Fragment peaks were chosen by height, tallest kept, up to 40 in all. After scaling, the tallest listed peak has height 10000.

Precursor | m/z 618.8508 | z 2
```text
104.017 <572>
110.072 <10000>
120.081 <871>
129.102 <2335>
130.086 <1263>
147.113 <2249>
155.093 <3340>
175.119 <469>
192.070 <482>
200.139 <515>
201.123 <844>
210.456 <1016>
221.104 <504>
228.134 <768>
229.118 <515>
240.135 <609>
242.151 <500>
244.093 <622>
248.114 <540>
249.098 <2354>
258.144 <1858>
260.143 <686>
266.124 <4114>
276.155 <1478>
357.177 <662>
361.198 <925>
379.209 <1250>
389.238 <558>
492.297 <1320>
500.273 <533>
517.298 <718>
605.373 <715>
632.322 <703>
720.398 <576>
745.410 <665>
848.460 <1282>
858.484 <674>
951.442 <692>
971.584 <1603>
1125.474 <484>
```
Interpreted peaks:
- 147.113: y1+ +K
- 276.155: y2+ +E
- 389.238: y3+ +I
- 517.298: y4+ +Q
- 632.322: y5+ +D
- 745.410: y6+ +I
- 858.484: y7+ +I
- 971.584: y8+ +L
- 266.124: b2+ +HQ
- 379.209: b3+ +L
- 492.297: b4+ +I
- 605.373: b5+ +I
- 720.398: b6+ +D
- 848.460: b7+ +Q
- 129.102: y1-H2O+
- 130.086: y1-NH3+
- 258.144: y2-H2O+
- 500.273: y4-NH3+
- 248.114: b2-H2O+
- 249.098: b2-NH3+
- 361.198: b3-H2O+
- 201.123: ID-CO internal
- 229.118: ID internal
- 242.151: QL internal
- 244.093: DQ internal
- 357.177: IDQ internal
- 110.072: H immonium
Match: HQLIIDQIEK (near certain, 99%)
Modifications: none
Formula: C55H93N15O17
Monoisotopic mass: 1235.6874 Da
Share of listed intensity explained: 79%
Bond coverage: 8 of 9
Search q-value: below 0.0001
Measured neutral mass: 1235.687 Da
Stretches of unproven order: H1-Q2

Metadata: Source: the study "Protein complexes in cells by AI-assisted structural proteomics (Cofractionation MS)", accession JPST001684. Source organism: Bacillus subtilis subsp. subtilis str. 168. Experimental condition: strain: 168. Proteins were cut into peptides with trypsin. Measured on Q Exactive.